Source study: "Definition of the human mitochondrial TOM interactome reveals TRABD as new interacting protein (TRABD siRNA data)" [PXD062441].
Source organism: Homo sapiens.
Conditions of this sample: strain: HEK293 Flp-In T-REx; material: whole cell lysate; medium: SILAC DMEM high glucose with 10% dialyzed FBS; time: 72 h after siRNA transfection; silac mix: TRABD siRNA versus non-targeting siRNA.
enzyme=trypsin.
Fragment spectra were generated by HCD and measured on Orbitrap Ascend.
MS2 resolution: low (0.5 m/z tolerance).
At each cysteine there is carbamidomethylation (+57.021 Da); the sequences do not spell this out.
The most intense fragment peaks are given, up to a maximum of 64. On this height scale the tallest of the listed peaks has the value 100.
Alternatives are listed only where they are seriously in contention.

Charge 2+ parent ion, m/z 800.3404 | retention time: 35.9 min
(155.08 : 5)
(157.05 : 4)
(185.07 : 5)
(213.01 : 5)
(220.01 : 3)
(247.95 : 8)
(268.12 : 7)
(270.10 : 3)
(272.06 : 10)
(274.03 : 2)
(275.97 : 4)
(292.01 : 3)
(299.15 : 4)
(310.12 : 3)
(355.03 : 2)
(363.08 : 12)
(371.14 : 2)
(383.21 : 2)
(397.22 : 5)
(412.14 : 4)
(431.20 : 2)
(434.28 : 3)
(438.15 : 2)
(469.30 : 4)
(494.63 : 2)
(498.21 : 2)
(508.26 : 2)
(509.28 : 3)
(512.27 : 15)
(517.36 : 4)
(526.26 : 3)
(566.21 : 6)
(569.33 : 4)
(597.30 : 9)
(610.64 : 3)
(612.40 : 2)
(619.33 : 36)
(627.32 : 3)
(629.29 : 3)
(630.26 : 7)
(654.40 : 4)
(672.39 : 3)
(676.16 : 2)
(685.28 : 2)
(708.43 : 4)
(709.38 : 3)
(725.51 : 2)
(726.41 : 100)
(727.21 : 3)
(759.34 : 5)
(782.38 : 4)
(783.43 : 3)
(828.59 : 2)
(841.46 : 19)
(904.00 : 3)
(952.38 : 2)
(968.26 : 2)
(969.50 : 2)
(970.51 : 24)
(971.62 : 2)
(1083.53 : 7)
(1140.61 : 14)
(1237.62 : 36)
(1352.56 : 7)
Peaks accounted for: y1 at 185.07 | a2 at 220.01 | y2 at 299.15 | b3 at 363.08 | y4 at 469.30 | y11 2+ at 619.33 | y5 at 629.29 | b6 at 630.26 | y6-H2O at 708.43 | y6 at 726.41 | b7 at 759.34 | y7 at 841.46 | y8-H2O at 952.38 | y8 at 970.51 | y8 13C at 971.62 | y9 at 1083.53 | y10 at 1140.61 | y11 at 1237.62 | y12 at 1352.56
First choice: SCDPGLEDPCGLNR[Label:13C(6)15N(4)] (secure, 99%)
Modified residues: a heavy SILAC label on R14; Calculated monoisotopic mass: 1598.6693 Da; Explained intensity: 64%; Bonds covered: 11 of 13; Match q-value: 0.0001; Protein's organism: Homo sapiens; Observed mass: 1598.666 Da